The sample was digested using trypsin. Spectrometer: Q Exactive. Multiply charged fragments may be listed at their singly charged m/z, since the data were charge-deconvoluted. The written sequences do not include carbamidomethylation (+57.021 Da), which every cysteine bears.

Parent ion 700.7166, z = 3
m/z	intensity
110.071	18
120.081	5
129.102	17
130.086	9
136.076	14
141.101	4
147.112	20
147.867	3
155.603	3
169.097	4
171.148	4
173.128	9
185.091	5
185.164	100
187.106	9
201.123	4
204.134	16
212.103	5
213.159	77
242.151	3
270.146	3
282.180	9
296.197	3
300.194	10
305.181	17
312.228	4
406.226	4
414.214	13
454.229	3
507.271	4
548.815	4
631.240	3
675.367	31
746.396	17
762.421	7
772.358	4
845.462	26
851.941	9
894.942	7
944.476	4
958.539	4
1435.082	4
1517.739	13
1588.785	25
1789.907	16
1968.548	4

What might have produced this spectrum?
LVVSLAGDYSHIVAPATTTGK
Conf.: confident, 99%

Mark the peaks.
a2	185.164
b2	213.159
y7	675.367
y9	845.462
y16	1588.785
y1	147.112
imm H	110.071
y1-H2O	129.102
y3	305.181
y8	746.396
y2	204.134
imm Y	136.076
y15	1517.739
int(SL-CO)	173.128
y1-NH3	130.086
y2-NH3	187.106
y18²⁺	894.942
y10	958.539
y19²⁺	944.476
b3	312.228
int(AP)	169.097
y5	507.271
int(SL)	201.123
y4	406.226
int(AP-CO)	141.101

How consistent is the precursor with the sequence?
From the calculated m/z, 700.7160, an error of +0.8 ppm follows.

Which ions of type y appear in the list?
y1, y2, y3, y4, y5, y7, y8, y9, y10, y15, y16, y18 and y19.

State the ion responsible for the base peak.
It is a2 at m/z 185.164: the first 2 residues (LV), charge 1+, minus CO.